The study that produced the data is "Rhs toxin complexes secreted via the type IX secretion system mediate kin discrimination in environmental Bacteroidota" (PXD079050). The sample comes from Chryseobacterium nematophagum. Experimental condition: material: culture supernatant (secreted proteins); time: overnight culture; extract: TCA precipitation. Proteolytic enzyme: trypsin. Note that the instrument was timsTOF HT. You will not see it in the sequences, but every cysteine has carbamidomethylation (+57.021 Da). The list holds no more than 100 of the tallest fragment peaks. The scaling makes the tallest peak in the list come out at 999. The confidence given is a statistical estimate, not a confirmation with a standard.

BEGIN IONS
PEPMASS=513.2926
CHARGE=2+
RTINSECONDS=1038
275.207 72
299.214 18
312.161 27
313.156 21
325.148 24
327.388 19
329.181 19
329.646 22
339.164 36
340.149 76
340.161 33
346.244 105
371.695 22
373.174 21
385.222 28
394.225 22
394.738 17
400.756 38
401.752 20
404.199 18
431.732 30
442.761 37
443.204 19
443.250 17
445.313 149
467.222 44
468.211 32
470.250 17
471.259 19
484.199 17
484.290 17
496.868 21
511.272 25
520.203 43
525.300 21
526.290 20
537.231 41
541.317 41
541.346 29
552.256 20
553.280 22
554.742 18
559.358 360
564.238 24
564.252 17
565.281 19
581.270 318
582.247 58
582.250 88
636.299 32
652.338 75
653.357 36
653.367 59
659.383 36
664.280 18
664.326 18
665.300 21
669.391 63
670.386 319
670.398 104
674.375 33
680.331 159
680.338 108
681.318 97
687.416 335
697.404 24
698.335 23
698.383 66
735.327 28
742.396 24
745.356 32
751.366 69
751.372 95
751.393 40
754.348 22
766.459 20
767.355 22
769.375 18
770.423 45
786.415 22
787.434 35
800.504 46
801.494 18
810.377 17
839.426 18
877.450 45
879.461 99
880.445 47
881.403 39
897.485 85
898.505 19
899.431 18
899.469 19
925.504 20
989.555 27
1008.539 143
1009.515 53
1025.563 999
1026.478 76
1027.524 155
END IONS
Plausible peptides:
1) QD[Dehydrated]IQNVAKK (prob. 85%)
2) none of these (prob. 15%)
Modified residues: dehydration on D2
Theoretical neutral mass: 1024.5665 Da
Backbone bonds with an ion: 7 of 8
Peak assignments: 275.207: y2, 339.164: b3, 346.244: y3, 400.756: y7 2+, 431.732: b8-NH3 2+, 445.313: y4, 467.222: b4, 559.358: y5, 564.238: b5-NH3, 581.270: b5, 652.338: a6, 670.386: y6-NH3, 680.338: b6, 687.416: y6, 751.372: b7, 800.504: y7, 879.461: b8